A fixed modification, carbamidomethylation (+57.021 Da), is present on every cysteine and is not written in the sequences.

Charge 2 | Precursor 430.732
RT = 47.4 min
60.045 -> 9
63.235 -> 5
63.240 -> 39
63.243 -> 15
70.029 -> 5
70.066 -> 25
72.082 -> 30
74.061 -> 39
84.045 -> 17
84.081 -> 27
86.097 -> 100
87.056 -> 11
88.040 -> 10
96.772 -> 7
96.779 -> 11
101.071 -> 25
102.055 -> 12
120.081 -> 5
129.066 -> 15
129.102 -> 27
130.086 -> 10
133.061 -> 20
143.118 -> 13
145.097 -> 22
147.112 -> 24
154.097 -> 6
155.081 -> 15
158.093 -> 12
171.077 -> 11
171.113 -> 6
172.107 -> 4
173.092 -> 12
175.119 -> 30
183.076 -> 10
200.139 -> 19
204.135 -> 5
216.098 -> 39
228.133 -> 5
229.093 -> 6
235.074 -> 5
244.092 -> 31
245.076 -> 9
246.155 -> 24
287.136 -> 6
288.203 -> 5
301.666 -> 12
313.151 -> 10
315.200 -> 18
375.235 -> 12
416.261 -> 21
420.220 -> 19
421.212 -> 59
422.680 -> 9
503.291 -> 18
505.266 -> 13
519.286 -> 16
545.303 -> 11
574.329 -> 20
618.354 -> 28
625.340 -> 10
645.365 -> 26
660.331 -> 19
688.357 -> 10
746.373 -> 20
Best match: TNAAQLSR 99%
Theoretical neutral mass: 859.4512 Da | Order not shown by the fragments: T1-N2, L6-S7
Fragment ions: 60.05 [immonium S] | 74.06 [a1] | 84.05 [immonium Q-NH3] | 86.10 [immonium L/I] | 87.06 [immonium N] | 101.07 [immonium Q] | 158.09 [y1-NH3] | 175.12 [y1] | 216.10 [b2] | 287.14 [b3] | 375.24 [y3] | 503.29 [y4] | 574.33 [y5] | 645.37 [y6]

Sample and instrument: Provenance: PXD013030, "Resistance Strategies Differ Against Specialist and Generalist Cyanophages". Experimental condition: organism: Synechococcus; treatment: cyanophage infection. Digestion of the proteins employed trypsin. These are HCD spectra acquired on Q Exactive.